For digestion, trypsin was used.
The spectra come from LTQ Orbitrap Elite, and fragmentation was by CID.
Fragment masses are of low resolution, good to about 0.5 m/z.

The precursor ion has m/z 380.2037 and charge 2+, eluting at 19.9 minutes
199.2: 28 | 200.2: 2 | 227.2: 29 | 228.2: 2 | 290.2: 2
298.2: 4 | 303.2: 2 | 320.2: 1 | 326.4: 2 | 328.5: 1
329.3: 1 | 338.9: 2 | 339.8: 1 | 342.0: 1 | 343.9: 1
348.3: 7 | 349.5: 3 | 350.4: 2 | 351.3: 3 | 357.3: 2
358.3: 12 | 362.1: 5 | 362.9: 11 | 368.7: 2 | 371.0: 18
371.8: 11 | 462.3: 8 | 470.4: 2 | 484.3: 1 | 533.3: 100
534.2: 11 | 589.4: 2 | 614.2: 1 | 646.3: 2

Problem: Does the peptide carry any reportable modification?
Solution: No, none to report.

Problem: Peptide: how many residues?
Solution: Residue count: 7.

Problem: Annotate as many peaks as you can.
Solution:
  199.2 a2
  227.2 b2
  290.2 y2
  298.2 b3
  371.0 precursor-H2O++
  462.3 y4
  533.3 y5
  534.2 y5 13C

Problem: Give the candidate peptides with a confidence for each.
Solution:
* LIAGDDR 0.95

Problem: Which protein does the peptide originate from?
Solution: Cell wall-binding protein Cwp2 (KRQ00_002466, A0A9P3YSI6), residues 325 to 331; the same sequence is also encoded elsewhere (other genes: 3).